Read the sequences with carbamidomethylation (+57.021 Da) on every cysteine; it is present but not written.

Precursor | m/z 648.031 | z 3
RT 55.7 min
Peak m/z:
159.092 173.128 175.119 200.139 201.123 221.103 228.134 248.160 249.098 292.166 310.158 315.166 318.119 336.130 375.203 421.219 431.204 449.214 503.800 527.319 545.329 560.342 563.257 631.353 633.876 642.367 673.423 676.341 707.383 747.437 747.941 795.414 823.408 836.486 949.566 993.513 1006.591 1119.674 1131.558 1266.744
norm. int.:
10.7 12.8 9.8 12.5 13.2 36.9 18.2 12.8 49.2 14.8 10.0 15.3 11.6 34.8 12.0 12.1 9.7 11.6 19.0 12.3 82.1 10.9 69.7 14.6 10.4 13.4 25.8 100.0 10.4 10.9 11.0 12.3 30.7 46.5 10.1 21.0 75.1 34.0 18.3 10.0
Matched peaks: 248.16: y2 +TK | 545.33: y5 +PSL | 673.42: y6 +K | 836.49: y7 +Y | 949.57: y8 +I | 1006.59: y9 +G | 503.80: y9++ | 1119.67: y10 +L | 560.34: y10++ | 1266.74: y11 +F | 633.88: y11++ | 747.44: y13++ +NL | 249.10: b2 +[Gln->pyro-Glu]-QH | 336.13: b3 +S | 449.21: b4 +I | 563.26: b5 +N | 676.34: b6 +L | 823.41: b7 +F | 993.51: b9 +LG | 527.32: y5-H2O | 318.12: b3-H2O | 431.20: b4-H2O | 221.10: a2 | 421.22: a4 | 795.41: a7 | 173.13: int(SI-CO) | 200.14: int(IN-CO) | 201.12: int(SI) | 228.13: int(IN) | 292.17: int(YK) | 315.17: int(SIN) | 375.20: int(NLF) | 747.94: y13++ isotope
Candidate sequences:
1. [Gln->pyro-Glu]-QHSINLFLGIYKPSLTK (prob. 99%)
Modified residues: cyclisation to pyroglutamate on the N-terminus
Calculated mass: 1941.0724 Da
Bond coverage: 12 of 16
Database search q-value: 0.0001
Protein: FIG4 phosphoinositide 5-phosphatase (FIG4, Q9VR06)
Location: 552-568

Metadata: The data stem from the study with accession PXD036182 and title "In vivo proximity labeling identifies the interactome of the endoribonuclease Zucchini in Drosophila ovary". The material is from Drosophila melanogaster. Recorded for this sample: material: ovary; genotype: transgenic Zucchini-TurboID; treatment: bait: Zucchini-TurboID; extract: streptavidin-enriched biotinylated peptides. The enzyme used for digestion was trypsin. These are HCD spectra acquired on Orbitrap Eclipse.